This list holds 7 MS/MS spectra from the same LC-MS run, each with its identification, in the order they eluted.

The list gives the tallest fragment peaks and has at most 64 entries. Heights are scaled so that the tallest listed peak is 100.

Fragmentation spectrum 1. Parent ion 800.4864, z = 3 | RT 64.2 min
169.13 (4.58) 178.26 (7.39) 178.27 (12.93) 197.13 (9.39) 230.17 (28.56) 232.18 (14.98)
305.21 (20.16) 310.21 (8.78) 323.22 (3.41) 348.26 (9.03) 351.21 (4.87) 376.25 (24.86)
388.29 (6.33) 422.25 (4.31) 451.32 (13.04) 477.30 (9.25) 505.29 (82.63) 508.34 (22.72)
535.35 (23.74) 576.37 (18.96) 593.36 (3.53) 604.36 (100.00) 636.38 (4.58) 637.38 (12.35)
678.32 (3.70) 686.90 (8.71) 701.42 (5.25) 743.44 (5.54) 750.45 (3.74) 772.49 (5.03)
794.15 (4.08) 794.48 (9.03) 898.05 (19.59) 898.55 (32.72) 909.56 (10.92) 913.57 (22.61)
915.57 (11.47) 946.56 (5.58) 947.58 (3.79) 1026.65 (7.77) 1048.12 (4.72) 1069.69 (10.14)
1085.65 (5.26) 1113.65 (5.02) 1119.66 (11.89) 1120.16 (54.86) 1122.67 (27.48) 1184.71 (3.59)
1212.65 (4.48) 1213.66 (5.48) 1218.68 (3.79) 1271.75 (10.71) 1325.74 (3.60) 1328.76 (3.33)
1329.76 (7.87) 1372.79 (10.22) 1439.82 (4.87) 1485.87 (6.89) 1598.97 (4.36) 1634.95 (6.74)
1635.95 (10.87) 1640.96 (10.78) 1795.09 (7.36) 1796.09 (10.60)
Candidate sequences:
1. (+304.21)-AEVPVLLTSDK(+304.21)EGK(+304.21) as its M+1 isotope - 99%
PTMs: a TMTpro tag on the N-terminus, a TMTpro tag on K11 and a TMTpro tag on K14
Chemical formula: C89[13C]21H187N19[15N]6O32
Matched intensity: 66%
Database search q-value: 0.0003
Species: Mus musculus
Order not fixed by the main ion series: none
Peak identities: internal-VP-CO 169.13, internal-VP 197.13, whole tag 305.21, internal-PVL 310.21, a1 348.26, b1 376.25, y1 451.32, a2 477.30, b2 505.29, y2 508.34, y4(2+) 535.35, a3 576.37, b3 604.36, y6(2+) 636.38, y3 637.38, y7(2+) 686.90, b4 701.42, y8(2+) 743.44, prec-H2O(3+) 794.15, prec-NH3(3+) 794.48, y11(2+) 898.05, y11(2+) M+1 898.55, b6 913.57, y12(2+) 947.58, b7 1026.65, y4 1069.69, y5 1184.71, y6 1271.75, b10 1329.76, y7 1372.79, y8 1485.87, y9 1598.97, y11 1795.09, y11 M+1 1796.09

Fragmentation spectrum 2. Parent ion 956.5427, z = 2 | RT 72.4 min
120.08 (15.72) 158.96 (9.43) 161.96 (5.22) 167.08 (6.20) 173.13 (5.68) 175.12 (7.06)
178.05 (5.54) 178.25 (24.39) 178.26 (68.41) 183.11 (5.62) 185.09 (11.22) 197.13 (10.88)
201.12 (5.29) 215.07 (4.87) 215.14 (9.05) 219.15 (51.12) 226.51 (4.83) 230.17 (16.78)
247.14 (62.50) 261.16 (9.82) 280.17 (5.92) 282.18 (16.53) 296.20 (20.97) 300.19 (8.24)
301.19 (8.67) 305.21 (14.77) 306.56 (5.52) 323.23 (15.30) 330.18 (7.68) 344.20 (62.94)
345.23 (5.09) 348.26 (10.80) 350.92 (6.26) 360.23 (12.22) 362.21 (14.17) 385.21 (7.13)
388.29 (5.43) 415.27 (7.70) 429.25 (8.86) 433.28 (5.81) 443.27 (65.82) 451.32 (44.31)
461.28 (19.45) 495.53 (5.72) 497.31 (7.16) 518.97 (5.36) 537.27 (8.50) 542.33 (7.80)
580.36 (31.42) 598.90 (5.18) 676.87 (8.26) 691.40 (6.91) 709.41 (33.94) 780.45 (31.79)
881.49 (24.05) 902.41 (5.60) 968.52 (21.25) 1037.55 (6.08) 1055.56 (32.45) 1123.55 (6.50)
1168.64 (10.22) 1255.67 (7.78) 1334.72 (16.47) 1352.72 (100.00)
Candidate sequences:
1. VFLTVPSLSSTAEEK(+304.21) - 90%
PTMs: a TMTpro tag on K15
Chemical formula: C80[13C]7H143N17[15N]2O28
Precursor error: +9.6 ppm
Matched intensity: 71%
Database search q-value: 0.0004
Species: Mus musculus
Order not fixed by the main ion series: V1-F2
Peak identities: imm. F 120.08, internal-PS-H2O 167.08, internal-TV-CO 173.13, internal-TV-H2O 183.11, internal-PS 185.09, internal-VP 197.13, internal-TV 201.12, internal-LT 215.14, a2 219.15, b2 247.14, internal-FL 261.16, whole tag 305.21, internal-FLT-H2O 344.20, b3 360.23, internal-FLT 362.21, internal-TVPS 385.21, a4 433.28, b4-H2O 443.27, y1 451.32, b4 461.28, b5-H2O 542.33, y2 580.36, y10(2+) 676.87, y3-H2O 691.40, y3 709.41, y4 780.45, y5 881.49, y6 968.52, y7-H2O 1037.55, y7 1055.56, y8 1168.64, y9 1255.67, y10-H2O 1334.72, y10 1352.72

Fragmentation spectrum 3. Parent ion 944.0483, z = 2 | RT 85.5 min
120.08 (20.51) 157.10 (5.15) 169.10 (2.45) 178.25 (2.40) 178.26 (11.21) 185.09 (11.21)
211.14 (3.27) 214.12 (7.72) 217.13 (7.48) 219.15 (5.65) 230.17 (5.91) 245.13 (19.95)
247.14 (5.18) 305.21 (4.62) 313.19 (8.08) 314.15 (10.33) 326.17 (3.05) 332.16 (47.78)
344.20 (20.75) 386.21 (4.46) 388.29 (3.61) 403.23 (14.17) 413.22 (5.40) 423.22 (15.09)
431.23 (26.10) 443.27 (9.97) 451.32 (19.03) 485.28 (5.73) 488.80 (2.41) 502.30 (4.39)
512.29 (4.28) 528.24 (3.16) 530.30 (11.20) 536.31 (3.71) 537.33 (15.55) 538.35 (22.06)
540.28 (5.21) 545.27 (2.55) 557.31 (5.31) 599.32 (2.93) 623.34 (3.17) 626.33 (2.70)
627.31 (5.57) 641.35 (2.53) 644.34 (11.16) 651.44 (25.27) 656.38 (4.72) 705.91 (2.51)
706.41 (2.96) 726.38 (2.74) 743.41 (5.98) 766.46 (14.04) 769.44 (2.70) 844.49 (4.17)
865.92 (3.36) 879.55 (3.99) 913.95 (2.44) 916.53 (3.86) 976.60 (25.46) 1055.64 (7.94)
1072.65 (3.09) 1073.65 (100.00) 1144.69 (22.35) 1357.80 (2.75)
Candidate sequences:
1. SPFVVNVAPPLDLSK(+304.21) - 99%
PTMs: a TMTpro tag on K15
Chemical formula: C82[13C]7H144N18[15N]2O24
Precursor error: -0.9 ppm
Matched intensity: 88%
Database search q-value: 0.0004
Species: Mus musculus
Order not fixed by the main ion series: S1-P2
Peak identities: imm. F 120.08, a2 157.10, internal-AP 169.10, b2 185.09, internal-PL 211.14, internal-VN 214.12, internal-PF-CO 217.13, internal-FV-CO 219.15, internal-PF 245.13, internal-FV 247.14, whole tag 305.21, internal-VVN 313.19, b3-H2O 314.15, internal-PLD 326.17, b3 332.16, internal-PFV 344.20, a4 403.23, b4-H2O 413.22, internal-PPLD 423.22, b4 431.23, internal-PFVV 443.27, y1 451.32, a5 502.30, b5-H2O 512.29, b5 530.30, internal-PPLDL 536.31, y7(2+) 537.33, y2 538.35, internal-PFVVN 557.31, internal-PPLDLS 623.34, b6-H2O 626.33, b6-NH3 627.31, b6 644.34, y3 651.44, internal-PFVVNV 656.38, b7-NH3 726.38, b7 743.41, y4 766.46, y5 879.55, y6 976.60, y7-H2O 1055.64, y7 1073.65, y8 1144.69, y10 1357.80

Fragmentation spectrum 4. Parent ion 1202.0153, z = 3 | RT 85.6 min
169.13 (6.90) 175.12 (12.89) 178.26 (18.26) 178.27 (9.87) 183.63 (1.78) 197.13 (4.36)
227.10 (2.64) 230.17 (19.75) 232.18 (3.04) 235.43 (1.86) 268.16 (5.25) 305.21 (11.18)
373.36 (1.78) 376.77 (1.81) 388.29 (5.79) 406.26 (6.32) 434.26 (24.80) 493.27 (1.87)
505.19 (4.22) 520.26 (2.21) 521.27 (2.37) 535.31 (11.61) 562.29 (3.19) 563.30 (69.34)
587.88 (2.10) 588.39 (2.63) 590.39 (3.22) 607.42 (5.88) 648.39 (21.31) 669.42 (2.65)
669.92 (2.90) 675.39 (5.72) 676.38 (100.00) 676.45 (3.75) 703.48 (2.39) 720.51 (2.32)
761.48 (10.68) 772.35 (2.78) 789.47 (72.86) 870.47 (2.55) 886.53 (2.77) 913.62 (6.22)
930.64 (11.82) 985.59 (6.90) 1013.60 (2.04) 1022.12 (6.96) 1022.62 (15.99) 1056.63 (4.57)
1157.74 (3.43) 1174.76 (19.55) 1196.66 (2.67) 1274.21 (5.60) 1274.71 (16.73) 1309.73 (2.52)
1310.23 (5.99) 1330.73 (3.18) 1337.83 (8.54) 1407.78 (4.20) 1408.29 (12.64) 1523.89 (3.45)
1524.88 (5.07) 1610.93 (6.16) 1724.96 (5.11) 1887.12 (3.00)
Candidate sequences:
1. (+304.21)-EEIIPVAPEYDK(+304.21)SGEYPFPLIK(+304.21)R as its M+1 isotope - 99%
PTMs: a TMTpro tag on the N-terminus, a TMTpro tag on K12 and a TMTpro tag on K22
Chemical formula: C150[13C]21H267N31[15N]6O46
Matched intensity: 84%
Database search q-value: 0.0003
Species: Mus musculus
Order not fixed by the main ion series: P8-D11, G14-E15, P17-F18, P19-L20
Peak identities: internal-PV-CO 169.13, y1 175.12, internal-PV 197.13, internal-PE 227.10, internal-PVA 268.16, whole tag 305.21, a1 406.26, b1 434.26, internal-PEYD 505.19, a2 535.31, b2 563.30, y7(2+) 587.88, y7(2+) M+1 588.39, y2-NH3 590.39, y2 607.42, a3 648.39, y8(2+) 669.42, y8(2+) M+1 669.92, b3 676.38, y3-NH3 703.48, y3 720.51, a4 761.48, b4 789.47, b5 886.53, y5-NH3 913.62, y5 930.64, b6 985.59, y12-NH3(2+) 1013.60, y12(2+) 1022.12, y12(2+) M+1 1022.62, b7 1056.63, y7-NH3 1157.74, y7 1174.76, y16(2+) 1274.21, y16(2+) M+1 1274.71, y17(2+) 1309.73, y17(2+) M+1 1310.23, y8 1337.83, y19(2+) 1407.78, y19(2+) M+1 1408.29, y10 1523.89, y10 M+1 1524.88, y11 1610.93

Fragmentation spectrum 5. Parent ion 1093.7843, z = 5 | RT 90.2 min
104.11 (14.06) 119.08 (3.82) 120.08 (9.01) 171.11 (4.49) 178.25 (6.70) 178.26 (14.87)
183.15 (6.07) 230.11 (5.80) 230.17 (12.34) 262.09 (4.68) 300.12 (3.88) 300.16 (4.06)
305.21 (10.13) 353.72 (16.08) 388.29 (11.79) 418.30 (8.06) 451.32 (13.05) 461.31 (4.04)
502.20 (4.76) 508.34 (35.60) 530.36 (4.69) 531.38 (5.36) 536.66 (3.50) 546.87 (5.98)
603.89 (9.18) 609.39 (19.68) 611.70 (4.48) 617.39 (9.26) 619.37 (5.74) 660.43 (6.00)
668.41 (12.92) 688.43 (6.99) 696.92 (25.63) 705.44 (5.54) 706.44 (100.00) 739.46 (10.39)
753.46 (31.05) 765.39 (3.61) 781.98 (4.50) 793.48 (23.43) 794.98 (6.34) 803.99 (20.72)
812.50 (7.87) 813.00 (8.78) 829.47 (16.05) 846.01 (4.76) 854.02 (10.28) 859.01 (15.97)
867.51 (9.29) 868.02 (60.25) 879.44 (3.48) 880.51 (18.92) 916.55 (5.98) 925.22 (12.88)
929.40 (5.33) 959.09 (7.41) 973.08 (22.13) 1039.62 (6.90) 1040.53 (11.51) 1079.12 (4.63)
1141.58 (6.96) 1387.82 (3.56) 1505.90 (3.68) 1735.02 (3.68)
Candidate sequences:
1. (+304.21)-LLEK(+304.21)NEGITQPLPDSPK(+304.21)PMGTDQAIDALSSDFTC(+57.02)SSPTGK(+304.21) as its M+2 isotope - 95%
2. (+304.21)-LLEK(+304.21)NEGITQPLPDSPK(+304.21)PMGTDQ(+0.98)AIDALSSDFTC(+57.02)SSPTGK(+304.21) as its M+1 isotope - 5%
Deamidation and a 13C precursor both add about 1 Da.
PTMs: a TMTpro tag on the N-terminus, a TMTpro tag on K4, a TMTpro tag on K17, carbamidomethylation on C34 and a TMTpro tag on K40
Chemical formula: C213[13C]28H393N51[15N]8O78S2
Matched intensity: 76%
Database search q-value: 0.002
Species: Mus musculus
Order not fixed by the main ion series: P13-D14, S15-K17, P18-F32
Peak identities, taking the likeliest candidate: imm. F 120.08, internal-GI 171.11, internal-TQ 230.11, internal-TC(+57.02) 262.09, internal-PDS 300.12, internal-EGI 300.16, whole tag 305.21, y4(2+) 353.72, b1 418.30, y1 451.32, internal-PMGTD 502.20, y2 508.34, internal-PK(+304.21) 530.36, b2 531.38, b4(2+) 546.87, b5(2+) 603.89, y3 609.39, internal-SPK(+304.21) 617.39, b3 660.43, b6(2+) 668.41, y4-H2O 688.43, b7(2+) 696.92, y4 706.44, b8(2+) 753.46, y5 793.48, b9-H2O(2+) 794.98, b9(2+) 803.99, internal-PDSPK(+304.21) 829.47, b10-H2O(2+) 859.01, b10(2+) 868.02, y6 880.51, b11(2+) 916.55, b17(3+) 925.22, b12(2+) 973.08, y7 1040.53, b14(2+) 1079.12, y8 1141.58, b10 1735.02

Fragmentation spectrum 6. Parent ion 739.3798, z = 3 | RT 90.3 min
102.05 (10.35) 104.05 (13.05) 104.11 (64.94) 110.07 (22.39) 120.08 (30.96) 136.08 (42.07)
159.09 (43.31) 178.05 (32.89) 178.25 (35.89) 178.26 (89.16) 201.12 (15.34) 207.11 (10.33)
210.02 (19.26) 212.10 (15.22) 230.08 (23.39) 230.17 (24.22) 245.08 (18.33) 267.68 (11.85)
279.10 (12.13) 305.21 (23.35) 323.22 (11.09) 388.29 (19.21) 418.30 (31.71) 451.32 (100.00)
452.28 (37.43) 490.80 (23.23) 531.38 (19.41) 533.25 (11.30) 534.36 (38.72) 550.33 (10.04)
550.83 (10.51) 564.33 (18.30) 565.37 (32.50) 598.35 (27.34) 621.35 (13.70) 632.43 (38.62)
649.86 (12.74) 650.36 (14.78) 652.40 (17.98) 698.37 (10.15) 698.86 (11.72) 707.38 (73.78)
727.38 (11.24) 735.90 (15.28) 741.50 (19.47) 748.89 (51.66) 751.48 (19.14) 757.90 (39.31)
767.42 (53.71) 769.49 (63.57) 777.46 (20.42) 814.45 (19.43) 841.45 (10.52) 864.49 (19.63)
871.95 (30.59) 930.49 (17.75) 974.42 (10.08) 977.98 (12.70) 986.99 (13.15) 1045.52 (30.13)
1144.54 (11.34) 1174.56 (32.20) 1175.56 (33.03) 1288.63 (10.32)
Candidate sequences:
1. (+304.21)-FLSDYDELSGWM(+15.99)K(+304.21) as its M+1 isotope - 98%
PTMs: a TMTpro tag on the N-terminus, oxidation on M12 and a TMTpro tag on K13
Chemical formula: C89[13C]14H153N17[15N]4O30S
Matched intensity: 38%
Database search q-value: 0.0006
Species: Mus musculus
Order not fixed by the main ion series: L8-S9, G10-W11
Peak identities: imm. E 102.05, imm. M 104.05, imm. F 120.08, imm. Y 136.08, imm. W 159.09, whole tag 305.21, y1 451.32, b1 452.28, y2-CH4SO 534.36, b2 565.37, y2 598.35, b3 652.40, b4 767.42, y4-CH4SO 777.46, y4 841.45, y5-CH4SO 864.49, b5 930.49, b6 1045.52, b7 1174.56, b7 M+1 1175.56

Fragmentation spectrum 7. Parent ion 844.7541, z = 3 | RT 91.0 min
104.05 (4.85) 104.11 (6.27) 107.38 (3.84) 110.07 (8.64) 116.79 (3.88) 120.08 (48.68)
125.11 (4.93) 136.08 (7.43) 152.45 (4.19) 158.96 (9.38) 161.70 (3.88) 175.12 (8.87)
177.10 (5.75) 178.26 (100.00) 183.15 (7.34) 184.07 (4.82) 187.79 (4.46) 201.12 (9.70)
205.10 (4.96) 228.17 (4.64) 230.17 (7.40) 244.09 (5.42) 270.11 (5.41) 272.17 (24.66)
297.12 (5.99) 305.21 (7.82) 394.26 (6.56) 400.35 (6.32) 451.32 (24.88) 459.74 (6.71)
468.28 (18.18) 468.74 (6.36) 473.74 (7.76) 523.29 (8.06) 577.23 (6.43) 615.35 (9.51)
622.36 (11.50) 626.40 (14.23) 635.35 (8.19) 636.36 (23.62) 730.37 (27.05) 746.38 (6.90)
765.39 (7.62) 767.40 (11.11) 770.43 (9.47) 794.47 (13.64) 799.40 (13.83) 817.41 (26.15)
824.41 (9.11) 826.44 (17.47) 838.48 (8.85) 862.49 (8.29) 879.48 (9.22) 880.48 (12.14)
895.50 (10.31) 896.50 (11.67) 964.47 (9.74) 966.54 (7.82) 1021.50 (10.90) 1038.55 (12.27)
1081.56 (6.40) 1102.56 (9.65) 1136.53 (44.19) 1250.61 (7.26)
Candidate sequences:
1. (+304.21)-M(+15.99)AVFGFEMSEDAGPDGALLPR as its M+2 isotope - 99%
PTMs: a TMTpro tag on the N-terminus and oxidation on M1
Chemical formula: C105[13C]7H173N25[15N]2O35S2
Matched intensity: 29%
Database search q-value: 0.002
Species: Mus musculus
Order not fixed by the main ion series: M1-A2, F4-G5, F6-E7, M8-E10, P14-D15, G16-L19
Peak identities: imm. M 104.05, imm. F 120.08, y1 175.12, internal-DAG 244.09, internal-GPD 270.11, y2 272.17, whole tag 305.21, b2 523.29, b3 622.36, y6 626.40, b5 826.44, y8 838.48, y9 895.50, y9 M+1 896.50, y10 966.54, b7-CH4SO 1038.55, y11 1081.56, b7 1102.56

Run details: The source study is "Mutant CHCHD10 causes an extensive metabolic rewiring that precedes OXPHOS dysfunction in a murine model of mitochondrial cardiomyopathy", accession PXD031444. Sample from Mus musculus. Experimental condition: material: heart. The digesting enzyme was trypsin. Fragmentation: HCD; instrument: Orbitrap Fusion Lumos.